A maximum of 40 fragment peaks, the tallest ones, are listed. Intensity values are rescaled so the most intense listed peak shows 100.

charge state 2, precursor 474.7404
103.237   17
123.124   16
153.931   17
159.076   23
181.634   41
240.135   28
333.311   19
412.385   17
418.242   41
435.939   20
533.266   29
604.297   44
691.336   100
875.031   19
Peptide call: ASVSADGSVR
How sure: high, 99%
Calculated mass: 947.4672 Da | Precursor error: -1.0 ppm | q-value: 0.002 | Termini: one end was not made by the enzyme
Marked peaks:
159.08 b2
240.14 b3-H2O
418.24 y4
533.27 y5
691.34 y7

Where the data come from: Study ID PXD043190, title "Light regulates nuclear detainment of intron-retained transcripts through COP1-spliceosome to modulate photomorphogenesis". In terms of species, the sample is from Arabidopsis thaliana. Recorded for this sample: genotype: DCS1 overexpression (YFP tag); treatment: immunoprecipitation bait DCS1 (YFP tag). The proteins underwent trypsin digestion. Tandem mass spectra were obtained on Orbitrap Fusion by means of HCD fragmentation.